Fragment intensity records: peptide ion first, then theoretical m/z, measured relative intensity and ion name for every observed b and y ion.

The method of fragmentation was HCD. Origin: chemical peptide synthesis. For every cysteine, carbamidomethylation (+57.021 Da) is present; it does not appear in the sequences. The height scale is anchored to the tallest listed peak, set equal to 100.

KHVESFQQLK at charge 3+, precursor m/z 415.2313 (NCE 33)
133.584 2 b(2)^2
147.113 100 y(1)
247.640 14 b(4)^2
260.197 71 y(2)
266.161 67 b(2)
291.156 14 b(5)^2
332.195 2 y(5)^2
364.690 8 b(6)^2
365.230 45 b(3)
388.255 41 y(3)
428.719 11 b(7)^2
494.272 23 b(4)
516.314 81 y(4)
581.304 43 b(5)
663.382 43 y(5)
728.373 28 b(6)
750.414 41 y(6)
856.431 10 b(7)
879.457 6 y(7)
984.490 2 b(8)

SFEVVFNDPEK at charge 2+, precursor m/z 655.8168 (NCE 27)
147.113 4 y(1)
235.108 88 b(2)
276.155 1 y(2)
364.150 100 b(3)
373.208 41 y(3)
375.177 1 y(6)^2
424.711 5 y(7)^2
463.219 45 b(4)
474.245 1 y(8)^2
488.235 12 y(4)
538.767 2 y(9)^2
562.287 10 b(5)
602.278 24 y(5)
612.301 1 y(10)^2
709.356 1 b(6)
749.346 86 y(6)
823.398 1 b(7)
848.415 94 y(7)
938.425 1 b(8)
947.483 50 y(8)
1076.526 40 y(9)

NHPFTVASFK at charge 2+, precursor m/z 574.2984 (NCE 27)
147.113 3 y(1)
252.109 82 b(2)
294.181 2 y(2)
349.162 1 b(3)
381.213 3 y(3)
384.195 1 b(7)^2
427.711 1 b(8)^2
448.747 7 y(8)^2
452.250 3 y(4)
496.230 1 b(4)
517.277 8 y(9)^2
551.319 1 y(5)
597.278 1 b(5)
652.366 3 y(6)
696.346 1 b(6)
767.383 1 b(7)
799.435 4 y(7)
854.416 2 b(8)
896.488 100 y(8)
1001.484 1 b(9)

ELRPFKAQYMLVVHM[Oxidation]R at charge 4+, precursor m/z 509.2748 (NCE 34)
175.119 61 y(1)
230.110 31 y(3)^2
243.134 9 b(2)
279.644 25 y(4)^2
322.154 27 y(2)
329.179 10 y(5)^2
385.721 10 y(6)^2
399.235 45 b(3)
421.748 26 b(7)^2
451.241 15 y(7)^2
459.213 100 y(3)
496.288 15 b(4)
532.773 16 y(8)^2
558.282 92 y(4)
567.309 28 b(9)^2
632.320 8 y(10)^2
632.829 27 b(10)^2
643.356 49 b(5)
657.350 49 y(5)
689.371 36 b(11)^2
738.905 18 b(12)^2
771.451 52 b(6)
901.475 10 y(7)
970.547 9 b(8)
1064.538 8 y(8)

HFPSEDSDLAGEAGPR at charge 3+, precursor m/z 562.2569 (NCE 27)
175.119 2 y(1)
265.140 1 y(5)^2
272.172 3 y(2)
285.135 8 b(2)
293.651 1 y(6)^2
299.635 1 b(5)^2
329.193 16 y(3)
357.148 7 b(6)^2
385.711 3 y(8)^2
400.230 24 y(4)
400.664 3 b(7)^2
458.178 8 b(8)^2
469.219 4 b(4)
514.720 9 b(9)^2
529.273 10 y(5)
550.238 5 b(10)^2
578.749 3 b(11)^2
586.294 100 y(6)
598.262 10 b(5)
608.776 1 y(12)^2
643.270 1 b(12)^2
657.331 66 y(7)
700.818 1 y(14)^2
713.289 10 b(6)
770.416 8 y(8)
800.321 3 b(7)
885.442 4 y(9)
915.348 86 b(8)
972.474 1 y(10)
1028.432 18 b(9)
1099.469 4 b(10)
1156.491 2 b(11)

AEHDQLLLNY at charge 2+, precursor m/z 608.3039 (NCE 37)
182.081 29 y(1)
201.087 1 b(2)
291.119 2 b(5)^2
296.124 18 y(2)
338.146 15 b(3)
347.661 3 b(6)^2
404.203 1 b(7)^2
409.208 1 y(3)
453.173 24 b(4)
581.231 66 b(5)
694.315 100 b(6)
807.400 46 b(7)
920.484 6 b(8)
1034.526 1 b(9)

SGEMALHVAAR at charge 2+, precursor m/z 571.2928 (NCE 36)
145.061 25 b(2)
175.119 23 y(1)
246.156 8 y(2)
274.103 74 b(3)
277.164 32 y(5)^2
317.193 33 y(3)
333.706 8 y(6)^2
369.224 13 y(7)^2
405.144 11 b(4)
416.262 46 y(4)
434.745 13 y(8)^2
476.181 15 b(5)
499.266 4 y(9)^2
527.777 8 y(10)^2
553.320 100 y(5)
589.265 3 b(6)
666.405 69 y(6)
726.324 6 b(7)
737.442 77 y(7)
825.392 3 b(8)
868.482 41 y(8)
896.429 1 b(9)
997.525 5 y(9)
1054.546 2 y(10)

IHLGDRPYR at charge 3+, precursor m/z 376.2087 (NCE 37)
175.119 43 y(1)
218.121 5 y(3)^2
251.150 48 b(2)
296.172 50 y(4)^2
338.182 10 y(2)
353.685 3 y(5)^2
364.234 2 b(3)
382.196 41 y(6)^2
395.222 1 b(7)^2
435.235 62 y(3)
438.738 100 y(7)^2
476.754 1 b(8)^2
507.267 10 y(8)^2
591.336 3 y(4)
763.385 2 y(6)
876.469 1 y(7)